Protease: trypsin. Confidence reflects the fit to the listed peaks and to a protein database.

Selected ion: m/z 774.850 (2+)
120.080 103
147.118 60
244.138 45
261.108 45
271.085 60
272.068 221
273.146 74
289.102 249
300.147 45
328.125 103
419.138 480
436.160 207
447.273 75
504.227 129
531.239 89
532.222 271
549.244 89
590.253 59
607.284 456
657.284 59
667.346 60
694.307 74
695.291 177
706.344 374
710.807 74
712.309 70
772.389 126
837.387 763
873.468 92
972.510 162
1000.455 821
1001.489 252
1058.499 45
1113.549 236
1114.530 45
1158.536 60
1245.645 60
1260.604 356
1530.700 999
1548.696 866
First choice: QC[Carbamidomethyl]FLYMVC[Carbamidomethyl]QTAK
Match probability: 0.99
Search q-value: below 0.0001 | Observed mass: 1547.685 Da | Order taken from the database: C8-A11
Assigned peaks: 1548.70: p, 1000.46: y8, 837.39: y7, 419.14: b3-NH3, 607.28: y5, 706.34: y6, 1260.60: y10, 532.22: b4-NH3, 289.10: b2, 1113.55: y9, 272.07: b2-NH3, 436.16: b3, 695.29: b5-NH3, 120.08: immonium F, 531.24: b4-H2O, 549.24: b4, 694.31: b5-H2O, 710.81: y11 2+, 712.31: b5, 147.12: y1, 271.09: b2-H2O, 590.25: y5-NH3, 261.11: a2